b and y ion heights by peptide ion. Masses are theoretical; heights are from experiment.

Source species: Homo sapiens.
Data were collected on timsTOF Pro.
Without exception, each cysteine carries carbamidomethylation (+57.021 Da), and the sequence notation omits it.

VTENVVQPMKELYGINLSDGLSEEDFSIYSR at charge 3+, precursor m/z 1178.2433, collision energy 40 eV
772.40, 100% = y6
972.96, 86% = y17²⁺
1008.53, 85% = b18²⁺
794.91, 74% = b14²⁺
425.21, 73% = y3
1066.04, 70% = b19²⁺
642.35, 69% = b6
1094.55, 63% = b20²⁺
1016.47, 59% = y8
1001.47, 58% = y18²⁺
1204.07, 56% = y21²⁺
965.01, 55% = b17²⁺
1232.54, 54% = y10
859.40, 54% = y15²⁺
625.33, 50% = y5
1145.51, 50% = y9
1151.09, 48% = b21²⁺
1446.19, 46% = y25²⁺
851.45, 36% = b15²⁺
262.15, 17% = y2
1382.16, 7% = y24²⁺

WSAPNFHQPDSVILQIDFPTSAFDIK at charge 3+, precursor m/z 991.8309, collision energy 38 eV
513.27, 100% = y9²⁺
796.90, 82% = b14²⁺
974.98, 80% = b17²⁺
634.28, 72% = b11²⁺
1048.52, 58% = b18²⁺
683.81, 52% = b12²⁺
878.46, 51% = y8
1315.17, 51% = y23²⁺
781.41, 47% = y7
968.44, 40% = b8
747.90, 40% = y13²⁺
740.35, 38% = b13²⁺
1253.64, 37% = y11
860.93, 37% = b15²⁺
1003.53, 36% = y18²⁺
1140.56, 36% = y10
840.38, 34% = b7
917.47, 34% = b16²⁺
439.73, 34% = y8²⁺
1025.53, 28% = y9
1366.62, 16% = b12

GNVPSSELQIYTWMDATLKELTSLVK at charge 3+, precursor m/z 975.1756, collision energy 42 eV
1327.19, 100% = y23²⁺
271.14, 40% = b3
950.00, 38% = y16²⁺
1006.54, 30% = y17²⁺
1278.67, 30% = y22²⁺
1070.57, 15% = y18²⁺
671.30, 14% = b7
660.43, 14% = y6
1025.53, 11% = b10
368.19, 11% = b4
459.29, 11% = y8²⁺
566.35, 11% = y10²⁺
601.87, 10% = y11²⁺
1235.15, 10% = y21²⁺
917.57, 10% = y8
1376.73, 10% = y24²⁺
1127.11, 9% = y19²⁺
542.26, 9% = b6
724.91, 9% = y13²⁺
359.27, 8% = y3
455.22, 8% = b5
246.18, 8% = y2
547.34, 8% = y5
1131.70, 8% = y10
789.47, 7% = y7
659.38, 7% = y12²⁺
1317.76, 6% = y12
912.44, 6% = b9
446.30, 6% = y4
1448.80, 6% = y13
817.94, 6% = y14²⁺
1191.63, 6% = y20²⁺
1188.59, 5% = b11
1339.67, 4% = b24²⁺
784.38, 4% = b8
868.47, 4% = y15²⁺
1202.74, 3% = y11
1289.64, 3% = b12
1132.55, 3% = b20²⁺
1634.88, 2% = y14
1030.65, 2% = y9
1389.21, 1% = b25²⁺

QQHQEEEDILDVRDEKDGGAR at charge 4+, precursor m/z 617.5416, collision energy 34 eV
551.78, 100% = y10²⁺
722.38, 75% = y13²⁺
908.94, 72% = y16²⁺
512.70, 71% = b8²⁺
394.18, 61% = b3
665.84, 60% = y12²⁺
609.30, 59% = y11²⁺
779.89, 58% = y14²⁺
868.40, 57% = b14²⁺
847.39, 53% = y8
475.23, 51% = y5
732.36, 46% = y7
1137.48, 37% = b9
522.24, 36% = b4
780.33, 32% = b6
360.20, 27% = y4
1024.40, 20% = b8

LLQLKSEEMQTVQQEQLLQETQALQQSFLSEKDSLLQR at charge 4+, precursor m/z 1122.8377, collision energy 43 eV
1199.12, 100% = b20²⁺
1111.08, 99% = y19²⁺
600.82, 93% = b10²⁺
775.91, 93% = y13²⁺
1175.11, 83% = y20²⁺
1231.65, 81% = y21²⁺
1075.57, 80% = y9
764.91, 78% = b13²⁺
1014.03, 77% = b17²⁺
1288.19, 77% = y22²⁺
1070.57, 70% = b18²⁺
932.00, 67% = y16²⁺
355.23, 64% = b3
941.53, 63% = b8
538.29, 58% = y9²⁺
1046.56, 57% = y18²⁺
1352.22, 53% = y23²⁺
957.49, 52% = b16²⁺
1678.88, 52% = y14
1301.68, 51% = b11
896.48, 50% = y15²⁺
996.03, 48% = y17²⁺
468.32, 47% = b4
1400.75, 39% = b12
596.41, 38% = b5
893.46, 37% = b15²⁺
651.34, 37% = b11²⁺
1134.60, 36% = b19²⁺